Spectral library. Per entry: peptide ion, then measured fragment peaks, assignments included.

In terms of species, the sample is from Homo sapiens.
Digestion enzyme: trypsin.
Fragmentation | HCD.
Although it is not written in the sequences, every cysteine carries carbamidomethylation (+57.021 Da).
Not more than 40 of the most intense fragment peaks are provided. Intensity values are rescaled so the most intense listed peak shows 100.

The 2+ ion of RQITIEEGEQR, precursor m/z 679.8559
101.07 8 Imm-Q
102.06 8 Imm-E
110.07 6
112.09 16 Imm-R-NH3
115.09 7
129.10 27
140.08 9
157.11 36 y1-H2O
157.13 7
158.09 9 y1-NH3
175.12 50 y1
187.07 7 internal EG
226.12 10
240.15 7
268.14 13 b2-NH3
269.12 7
285.17 9 b2
286.15 20 y2-NH3
303.18 100 y2
398.25 6 b3
489.24 34 y4
499.30 6 b4
612.38 14 b5
618.28 23 y5
671.34 35 parent-NH3^2
741.42 25 b6
747.33 7 y6
842.47 6 a7
860.41 8 y7
870.47 26 b7
927.49 9 b8
961.46 15 y8
977.50 7
1028.53 17
1039.50 8 b9-NH3
1056.53 61 b9
1074.55 15 y9
1184.58 13 b10
1202.61 22 y10
1299.66 8
Estimated probability: 99%

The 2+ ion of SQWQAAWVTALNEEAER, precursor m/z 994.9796
110.07 11
129.10 9
159.09 29 Imm-W
175.12 17 y1
181.06 11
204.11 9
216.10 52 b2
296.20 23
298.12 15
315.14 34 internal QW
375.20 15 y3
386.18 17 internal WQA
402.18 15 b3
413.28 8
457.22 12 y8-H2O^2
504.24 12 y4
530.23 10 b4
583.26 12 b5-H2O
601.27 20 b5
627.28 9
672.31 12 b6
747.32 20 y6
775.39 9
860.41 26 y7
931.44 19 y8
1032.50 67 y9
1094.74 8
1131.56 82 y10
1136.56 13
1158.57 9
1235.62 10
1300.60 8
1317.64 100 y11
1321.62 13
1356.70 10
1388.68 75 y12
1459.72 75 y13
1587.76 23 y14
1729.25 8
1773.82 9
Estimated probability: 99%

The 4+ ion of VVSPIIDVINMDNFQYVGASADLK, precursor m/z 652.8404
183.11 7
183.15 23 internal PI-CO
185.09 5 internal SP
187.11 6 internal VS
199.14 24 b2
199.18 6
201.12 19 internal ID-CO
211.14 19 internal PI
215.14 6
228.13 14 internal IN
229.12 7 internal ID
230.08 11 internal DN
235.14 7
246.09 6 internal NM
260.20 32 y2
274.10 5 internal SAD
276.13 13 internal FQ
286.17 6 b3
298.18 12 internal SPI
361.12 6 internal NMD
375.22 5 y3
439.26 24 internal PIID
493.26 5
496.32 12 b5
526.29 19
533.29 16 y5
538.32 5 internal PIIDV
604.33 7 y6
609.40 7 b6
625.35 17
628.37 13
661.35 100 y7
724.43 24 b7
760.42 44 y8
823.49 7 b8
856.47 5
923.49 33 y9
924.48 13
925.49 5
1034.51 6 y10-NH3
Estimated probability: 99%

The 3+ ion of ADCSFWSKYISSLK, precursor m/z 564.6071
103.04 18
115.09 16
120.08 45 Imm-F
129.10 88 y1-H2O
130.09 37 y1-NH3
133.04 70 Imm-C(cam)
136.08 59 Imm-Y
141.07 73
147.11 79 y1
159.08 100 a2
159.09 32 Imm-W
187.07 69 b2
248.07 26 internal CS
260.20 27 y2
276.07 22 internal DC
341.22 17
341.67 31
345.09 17
347.23 30 y3
434.26 55 y4
480.32 16
517.83 18
533.80 18
547.35 48 y5
556.32 31 y9^2
629.85 40 y10^2
673.37 54 y11^2
682.32 27
710.42 47 y6
739.92 34
753.40 56 y12^2
810.89 96 y13^2
838.52 30 y7
887.73 17
925.56 54 y8
999.45 23
1028.41 18
1044.08 17
1111.64 44 y9
1641.62 23
Estimated probability: 99%

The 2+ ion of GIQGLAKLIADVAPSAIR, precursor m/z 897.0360
129.10 17
136.08 10
143.12 13 a2
175.12 18 y1
200.14 9 internal AK
299.17 23 b3
356.19 32 b4
367.23 10
410.20 15
412.25 9 internal IQGL
424.26 11
441.28 28 a5
469.28 27 b5
495.29 12
512.32 17 a6
526.30 9 y5-NH3
540.31 31 b6
543.32 48 y5
614.36 38 y6
627.38 10 y12^2
668.41 9 b7
713.43 73 y7
748.46 11
763.48 12 b8-H2O
781.49 57 b8
803.47 17 y16-NH3^2
811.98 15 y16^2
828.46 40 y8
888.53 12
894.58 33 b9
899.49 95 y9
965.61 13 b10
1012.58 100 y10
1080.64 19 b11
1125.66 94 y11
1250.75 16 b13
1253.76 59 y12
1324.79 51 y13
1494.90 14 y15
1495.91 15 y15+i
Estimated probability: 99%